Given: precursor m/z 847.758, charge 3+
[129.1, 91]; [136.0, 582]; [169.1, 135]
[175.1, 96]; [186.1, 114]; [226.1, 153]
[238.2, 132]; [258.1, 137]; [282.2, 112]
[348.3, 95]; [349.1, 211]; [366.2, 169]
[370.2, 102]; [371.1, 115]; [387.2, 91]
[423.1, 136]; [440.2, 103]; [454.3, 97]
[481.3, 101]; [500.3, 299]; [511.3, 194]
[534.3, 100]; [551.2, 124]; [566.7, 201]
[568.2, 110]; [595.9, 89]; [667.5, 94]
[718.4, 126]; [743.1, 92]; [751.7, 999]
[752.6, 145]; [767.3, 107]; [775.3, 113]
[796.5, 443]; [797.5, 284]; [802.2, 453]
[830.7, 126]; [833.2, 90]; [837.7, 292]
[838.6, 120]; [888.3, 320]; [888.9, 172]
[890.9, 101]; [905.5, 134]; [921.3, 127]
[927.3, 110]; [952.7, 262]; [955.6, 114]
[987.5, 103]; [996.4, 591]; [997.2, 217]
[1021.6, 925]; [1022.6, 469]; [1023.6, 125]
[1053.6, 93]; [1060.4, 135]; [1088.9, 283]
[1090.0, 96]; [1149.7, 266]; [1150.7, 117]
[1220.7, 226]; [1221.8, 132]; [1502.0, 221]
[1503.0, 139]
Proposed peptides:
1) SDYGQSETATPALAQPQPAKPVER	near certain, 99%
Modifications: none | Theoretical neutral mass: 2540.2507 Da | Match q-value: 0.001 | Precursor neutral mass: 2540.252 Da | Termini: one end was not made by the enzyme
Annotated peaks: 500.3 [y4+], 796.5 [y7+], 1021.6 [y9+], 511.3 [y9++], 1149.7 [y10+], 1220.7 [y11+], 667.5 [y12++], 1502.0 [y14+], 751.7 [y14++], 802.2 [y15++], 837.7 [y16++], 888.3 [y17++], 952.7 [y18++], 996.4 [y19++], 1060.4 [y20++], 1088.9 [y21++], 366.2 [b3+], 423.1 [b4+], 551.2 [b5+], 767.3 [b7+], 595.9 [b12-H2O++], 175.1 [y1+ or a2+], 136.0 [imm(Y)], 797.5 [y7+ isotope], 1022.6 [y9+ isotope], 1150.7 [y10+ isotope], 1221.8 [y11+ isotope], 1503.0 [y14+ isotope]

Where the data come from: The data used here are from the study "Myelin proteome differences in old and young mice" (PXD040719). Source species: Mus musculus. Sample conditions: strain: C57BL/6J; material: sciatic nerve myelin fraction (pooled nerves); extract: myelin isolated by sucrose gradient ultracentrifugation. Proteolysis: trypsin. How were the spectra acquired? On Orbitrap Fusion Lumos, using HCD. Fragment m/z values are accurate only to about 0.5.